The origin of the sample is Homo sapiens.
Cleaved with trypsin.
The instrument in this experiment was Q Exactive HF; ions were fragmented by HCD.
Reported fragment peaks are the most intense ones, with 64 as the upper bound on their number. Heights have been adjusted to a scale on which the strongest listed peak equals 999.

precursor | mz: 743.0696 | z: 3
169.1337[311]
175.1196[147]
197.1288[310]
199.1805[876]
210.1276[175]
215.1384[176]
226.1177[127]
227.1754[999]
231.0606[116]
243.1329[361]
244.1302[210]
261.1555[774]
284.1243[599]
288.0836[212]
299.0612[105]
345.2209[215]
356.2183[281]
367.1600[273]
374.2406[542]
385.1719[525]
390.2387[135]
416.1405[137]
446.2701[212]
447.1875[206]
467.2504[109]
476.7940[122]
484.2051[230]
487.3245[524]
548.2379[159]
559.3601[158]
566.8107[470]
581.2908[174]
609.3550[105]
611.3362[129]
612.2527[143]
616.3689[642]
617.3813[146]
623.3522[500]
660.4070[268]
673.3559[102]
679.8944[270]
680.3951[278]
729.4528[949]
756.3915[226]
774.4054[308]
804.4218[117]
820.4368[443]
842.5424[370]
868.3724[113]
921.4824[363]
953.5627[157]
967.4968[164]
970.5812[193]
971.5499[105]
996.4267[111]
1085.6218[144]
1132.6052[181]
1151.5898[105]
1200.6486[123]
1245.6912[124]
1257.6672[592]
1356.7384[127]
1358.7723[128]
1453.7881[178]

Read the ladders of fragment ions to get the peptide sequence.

The precursor at m/z 743.0696, charge 3+, has a neutral mass of 2226.187 Da.

Beginning at water plus a proton (19.018), read the y ions from the C-terminus:
y2 261.1555: +242.1377 = a gap, perhaps E + L/I, or K + N
y3 374.2406: +113.0851 = L/I
y4 487.3245: +113.0839 = L/I
y5 616.3689: +129.0444 = E
y6 729.4528: +113.0839 = L/I
y7 842.5424: +113.0896 = L/I
y9 1085.6218: +243.0794 = a gap, perhaps D + Q, or E + N
y10 1200.6486: +115.0268 = a mass that would fit D
y11 1257.6672: +57.0186 = G
y12 1356.7384: +99.0712 = V
y13 1453.7881: +97.0497 = P
Taking the last y ion from MH+ leaves 773.41 = a stretch that the mass alone does not identify

We read the b series from the N-terminus, starting from a proton (1.007):
b2 227.1754: +226.1681 = a mass that would fit L/I + L/I
b3 390.2387: +163.0633 = Y
b 673.3559: +283.1172 = a gap, perhaps P + W
b 774.4054: +101.0495 = T

What the steps support is <gap 226.1681>Y<gap 283.1172>TPVG<gap 115.0268><gap 243.0794>LLELL<gap 242.1377>; they leave the rest open. L = Leu or Ile.

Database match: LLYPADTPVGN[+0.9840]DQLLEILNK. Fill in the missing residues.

The gap of 226.1681 is LL, calculated 226.168.
The gap of 283.1172 is PAD, calculated 283.117.
The gap of 115.0268 is N[+0.9840], calculated 115.027.
The gap of 243.0794 is DQ, calculated 243.086.
The gap of 242.1377 is NK, calculated 242.138.
The whole peptide comes to 2226.178 Da, against 2226.187 measured.

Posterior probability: 0.99
Peak labels:
mz,ion
261.1555,y2
374.2406,y3
487.3245,y4
616.3689,y5
729.4528,y6
842.5424,y7
1085.6218,y9
1200.6486,y10
1257.6672,y11
1356.7384,y12
1453.7881,y13
227.1754,b2
390.2387,b3
673.3559,b6
774.4054,b7
244.1302,y2-NH3
953.5627,y8-NH3
476.7940,y8-H2O 2+
756.3915,b7-H2O
199.1805,a2
169.1337,int PV-CO
197.1288,int PV
215.1384,int LE-CO
231.0606,int N[+0.9840]D
243.1329,int LE
284.1243,int PAD
288.0836,int GN[+0.9840]D
356.2183,int LLE
385.1719,int PADT
416.1405,int GN[+0.9840]DQ
447.1875,int YPAD
484.2051,int PVGN[+0.9840]D
581.2908,int PADTPV